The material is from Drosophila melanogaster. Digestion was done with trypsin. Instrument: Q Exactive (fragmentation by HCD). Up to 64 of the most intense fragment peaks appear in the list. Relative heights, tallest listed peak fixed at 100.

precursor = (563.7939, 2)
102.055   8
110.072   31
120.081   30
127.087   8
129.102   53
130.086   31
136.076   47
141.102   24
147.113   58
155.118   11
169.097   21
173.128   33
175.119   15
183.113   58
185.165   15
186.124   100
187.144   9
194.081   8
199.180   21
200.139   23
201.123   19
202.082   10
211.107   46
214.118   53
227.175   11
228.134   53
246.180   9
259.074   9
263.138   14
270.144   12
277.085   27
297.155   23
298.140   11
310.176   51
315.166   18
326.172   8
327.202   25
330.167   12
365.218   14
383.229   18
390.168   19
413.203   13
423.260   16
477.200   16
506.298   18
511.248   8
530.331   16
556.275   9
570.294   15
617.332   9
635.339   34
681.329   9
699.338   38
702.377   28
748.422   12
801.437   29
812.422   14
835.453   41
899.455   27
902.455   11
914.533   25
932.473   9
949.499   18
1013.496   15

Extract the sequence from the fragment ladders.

The precursor is at m/z 563.7939, its charge is 2+, and its neutral mass is 1125.573 Da.

The y series goes from the C-terminus, and its starting value is water plus a proton (19.018):
y1 147.113: +128.095 = K
y2 310.176: +163.063 = Y
y3 423.260: +113.084 = L/I
y4 570.294: +147.034 = M(+15.99)
y5 699.338: +129.044 = E
y6 812.422: +113.084 = L/I
y7 899.455: +87.033 = S
y8 1013.496: +114.041 = N
Step from the final y ion to the whole peptide (MH+): 113.08 = L/I

b ions in order from the N-terminus, measured from a proton (1.007):
b2 228.134: +227.127 = a gap that could be A + R, or L/I + N, or Q + V
b3 315.166: +87.032 = S

It matches LNSIEM[+15.9949]IYK, which is 1125.574 Da by calculation. Telling L from I takes more than these masses.

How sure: very strong
Fragment matches: 102.055 (immonium E), 129.102 (y1-H2O), 130.086 (y1-NH3), 136.076 (immonium Y), 147.113 (y1), 200.139 (a2), 211.107 (b2-NH3), 228.134 (b2), 297.155 (b3-H2O), 298.140 (b3-NH3), 310.176 (y2), 315.166 (b3), 330.167 (internal-SIE), 390.168 (internal-IEM[+15.9949]), 423.260 (y3), 477.200 (internal-SIEM[+15.9949]), 506.298 (y4-CH4SO), 570.294 (y4), 635.339 (y5-CH4SO), 681.329 (y5-H2O), 699.338 (y5), 748.422 (y6-CH4SO), 812.422 (y6), 835.453 (y7-CH4SO), 899.455 (y7), 949.499 (y8-CH4SO), 1013.496 (y8)